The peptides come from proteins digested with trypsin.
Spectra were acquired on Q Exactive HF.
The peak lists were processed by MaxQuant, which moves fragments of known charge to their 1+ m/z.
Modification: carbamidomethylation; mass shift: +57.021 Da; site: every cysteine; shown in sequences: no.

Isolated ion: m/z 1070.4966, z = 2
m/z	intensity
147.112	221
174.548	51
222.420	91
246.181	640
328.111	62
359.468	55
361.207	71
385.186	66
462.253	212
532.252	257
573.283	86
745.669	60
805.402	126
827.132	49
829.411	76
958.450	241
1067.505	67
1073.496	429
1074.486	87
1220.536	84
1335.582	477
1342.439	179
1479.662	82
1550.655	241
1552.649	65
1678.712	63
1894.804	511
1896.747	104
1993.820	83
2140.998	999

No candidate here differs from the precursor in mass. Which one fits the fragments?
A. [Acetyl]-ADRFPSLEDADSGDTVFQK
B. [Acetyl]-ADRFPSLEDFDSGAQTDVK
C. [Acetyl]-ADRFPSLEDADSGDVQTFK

B, which is [Acetyl]-ADRFPSLEDFDSGAQTDVK.

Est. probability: 99%
Fragment ions: y1 = 147.112, y2 = 246.181, y3 = 361.207, y4 = 462.253, y8 = 805.402, y10 = 1067.505, b3 = 385.186, b4 = 532.252, b7 = 829.411, b8 = 958.450, b9 = 1073.496, b10 = 1220.536, b11 = 1335.582, b13 = 1479.662, b14 = 1550.655, b15 = 1678.712, b17 = 1894.804, y5-NH3 = 573.283